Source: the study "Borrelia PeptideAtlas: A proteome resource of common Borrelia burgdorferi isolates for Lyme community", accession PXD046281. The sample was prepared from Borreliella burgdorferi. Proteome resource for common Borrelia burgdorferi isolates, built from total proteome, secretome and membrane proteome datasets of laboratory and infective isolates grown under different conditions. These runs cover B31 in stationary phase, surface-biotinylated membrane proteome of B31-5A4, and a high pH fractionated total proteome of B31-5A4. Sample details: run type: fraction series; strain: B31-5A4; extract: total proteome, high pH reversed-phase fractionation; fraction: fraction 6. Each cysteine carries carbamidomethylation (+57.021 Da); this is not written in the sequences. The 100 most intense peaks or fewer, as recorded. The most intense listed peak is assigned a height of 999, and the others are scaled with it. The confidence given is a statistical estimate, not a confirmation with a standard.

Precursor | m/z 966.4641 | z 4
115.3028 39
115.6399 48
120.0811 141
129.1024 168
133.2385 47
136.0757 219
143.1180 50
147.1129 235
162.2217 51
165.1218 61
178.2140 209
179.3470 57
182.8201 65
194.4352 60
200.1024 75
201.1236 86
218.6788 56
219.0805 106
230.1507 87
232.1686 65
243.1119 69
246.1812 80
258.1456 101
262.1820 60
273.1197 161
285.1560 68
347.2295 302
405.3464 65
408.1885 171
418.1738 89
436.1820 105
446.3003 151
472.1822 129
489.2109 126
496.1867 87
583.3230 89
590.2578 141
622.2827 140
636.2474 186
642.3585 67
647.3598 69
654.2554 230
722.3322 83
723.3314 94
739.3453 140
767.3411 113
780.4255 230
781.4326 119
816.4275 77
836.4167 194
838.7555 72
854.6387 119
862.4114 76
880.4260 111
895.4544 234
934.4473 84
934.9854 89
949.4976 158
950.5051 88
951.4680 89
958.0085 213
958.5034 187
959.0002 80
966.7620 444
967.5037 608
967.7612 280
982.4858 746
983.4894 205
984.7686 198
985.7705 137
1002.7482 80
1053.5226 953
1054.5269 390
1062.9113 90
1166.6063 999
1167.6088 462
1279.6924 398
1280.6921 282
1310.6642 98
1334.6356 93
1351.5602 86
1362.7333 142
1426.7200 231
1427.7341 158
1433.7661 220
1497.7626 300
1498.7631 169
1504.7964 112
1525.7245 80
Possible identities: unknown
Neutral mass: 3861.827 Da